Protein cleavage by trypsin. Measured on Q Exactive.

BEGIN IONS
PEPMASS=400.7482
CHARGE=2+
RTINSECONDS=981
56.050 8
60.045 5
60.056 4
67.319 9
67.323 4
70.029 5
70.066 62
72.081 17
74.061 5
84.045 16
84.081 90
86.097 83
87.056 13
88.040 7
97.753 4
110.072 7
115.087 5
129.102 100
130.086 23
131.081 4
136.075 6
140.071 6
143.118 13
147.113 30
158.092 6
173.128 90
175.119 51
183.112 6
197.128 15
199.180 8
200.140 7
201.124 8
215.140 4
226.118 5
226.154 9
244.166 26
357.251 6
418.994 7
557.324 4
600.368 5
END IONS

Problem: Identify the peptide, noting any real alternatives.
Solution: SLKDLPK, probability 0.99

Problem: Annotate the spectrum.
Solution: 147.113 = y1 | 244.166 = y2 | 357.251 = y3 | 600.368 = y5 | 201.124 = b2 | 557.324 = b5 | 129.102 = y1-H2O | 130.086 = y1-NH3 | 226.154 = y2-H2O | 183.112 = b2-H2O | 60.045 = a1 | 173.128 = a2 | 70.066 = P immonium | 84.081 = K-NH3 immonium | 86.097 = L/I immonium | 88.040 = D immonium

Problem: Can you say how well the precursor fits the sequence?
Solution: Error +1.9 ppm vs. calculated m/z 400.7475.

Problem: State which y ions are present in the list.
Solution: y1, y2, y3 and y5.

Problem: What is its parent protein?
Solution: Lipoprotein (BG04_1987, A0A0B6ABJ7), residues 126 to 132.